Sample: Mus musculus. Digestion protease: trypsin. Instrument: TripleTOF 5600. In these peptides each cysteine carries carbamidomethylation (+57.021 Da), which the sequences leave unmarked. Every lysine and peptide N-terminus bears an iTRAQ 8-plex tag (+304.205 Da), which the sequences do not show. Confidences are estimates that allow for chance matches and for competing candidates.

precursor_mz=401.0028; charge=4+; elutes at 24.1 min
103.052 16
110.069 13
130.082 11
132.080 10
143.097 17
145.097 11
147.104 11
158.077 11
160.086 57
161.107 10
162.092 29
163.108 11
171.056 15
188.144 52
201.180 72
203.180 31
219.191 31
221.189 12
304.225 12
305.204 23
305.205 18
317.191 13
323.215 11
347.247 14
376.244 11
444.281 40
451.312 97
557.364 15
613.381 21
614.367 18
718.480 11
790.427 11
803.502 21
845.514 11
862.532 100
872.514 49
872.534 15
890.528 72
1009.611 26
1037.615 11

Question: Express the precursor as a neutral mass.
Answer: 1599.982 Da. Working: subtract the proton mass 1.00728 from the m/z, then multiply by 4.

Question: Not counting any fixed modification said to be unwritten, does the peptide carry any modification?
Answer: Nope.

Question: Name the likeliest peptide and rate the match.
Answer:
1. RIATGSFLK, confident

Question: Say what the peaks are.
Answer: 451.312 (y1) | 557.364 (b2-NH3) | 803.502 (b5) | 872.534 (b6-H2O) | 890.528 (b6) | 1009.611 (y7-H2O) | 1037.615 (b7)

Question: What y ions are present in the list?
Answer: y1.

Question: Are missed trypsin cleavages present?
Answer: 1, located after R1.

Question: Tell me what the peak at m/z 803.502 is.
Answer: m/z 803.502 corresponds to b5, i.e. the first 5 residues (RIATG), charge 1+.